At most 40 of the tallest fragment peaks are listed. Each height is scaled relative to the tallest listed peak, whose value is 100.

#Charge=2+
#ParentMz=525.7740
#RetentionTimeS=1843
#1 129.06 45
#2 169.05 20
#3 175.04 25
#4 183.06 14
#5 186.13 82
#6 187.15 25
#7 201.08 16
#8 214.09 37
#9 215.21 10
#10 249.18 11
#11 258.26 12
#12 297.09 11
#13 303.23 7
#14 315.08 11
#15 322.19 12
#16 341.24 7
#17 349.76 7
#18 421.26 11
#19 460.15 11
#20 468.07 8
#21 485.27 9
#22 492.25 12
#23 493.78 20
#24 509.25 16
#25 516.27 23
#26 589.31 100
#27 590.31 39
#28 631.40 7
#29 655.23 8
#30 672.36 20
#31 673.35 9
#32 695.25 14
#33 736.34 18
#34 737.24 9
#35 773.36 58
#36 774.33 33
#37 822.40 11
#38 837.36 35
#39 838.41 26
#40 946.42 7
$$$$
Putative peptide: NVTM[+15.9949]PAVFR
Confidence in the match: 99%
Modified residues: oxidation on M4; Theoretical neutral mass: 1049.5328 Da; Order not fixed by the main ion series: N1-V2
Ions assigned:
ion	m/z
y1	175.04
y2	322.19
y3	421.26
y4	492.25
y5	589.31
y6	736.34
y7	837.36
b2	214.09
b3	315.08
b3-18	297.09
a2	186.13
y5 M+1	590.31
y6 M+1	737.24

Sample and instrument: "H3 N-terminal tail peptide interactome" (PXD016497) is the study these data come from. Biological source: Xenopus laevis. Conditions of this sample: material: egg extract; extract: biotinylated H3.3 N-terminal tail peptide pull-down, streptavidin beads. The proteins underwent trypsin digestion. For these measurements the instrument was Orbitrap Fusion and fragmentation was done by HCD. Expect fragment mass errors of up to 0.5 m/z.